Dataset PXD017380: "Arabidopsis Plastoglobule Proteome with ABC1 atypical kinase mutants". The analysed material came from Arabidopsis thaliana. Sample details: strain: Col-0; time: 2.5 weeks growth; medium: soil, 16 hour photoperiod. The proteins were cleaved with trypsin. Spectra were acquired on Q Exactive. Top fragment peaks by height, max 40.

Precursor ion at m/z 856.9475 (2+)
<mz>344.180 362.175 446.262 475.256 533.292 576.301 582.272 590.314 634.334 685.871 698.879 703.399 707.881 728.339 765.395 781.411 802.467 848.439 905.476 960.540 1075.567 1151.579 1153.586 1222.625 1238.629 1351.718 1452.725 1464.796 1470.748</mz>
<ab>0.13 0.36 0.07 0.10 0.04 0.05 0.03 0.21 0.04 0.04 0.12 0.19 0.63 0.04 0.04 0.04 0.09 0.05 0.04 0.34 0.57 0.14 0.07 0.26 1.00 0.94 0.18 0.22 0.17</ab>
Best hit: M[+15.9949]TILYDGTVLGSAEVK (confident)
Elemental formula: C75H125N17O26S
Mass error: +6.0 ppm
Intensity explained: 67%
Bonds covered: 10 of 15
Explained peaks: y12 at 1238.63; y13 at 1351.72; y11 at 1075.57; b3 at 362.18; y10 at 960.54; y14 at 1464.80; y6 at 590.31; y7 at 703.40; b4 at 475.26; y8 at 802.47; y4 at 446.26; prec-NH3(2+) at 848.44; y5 at 533.29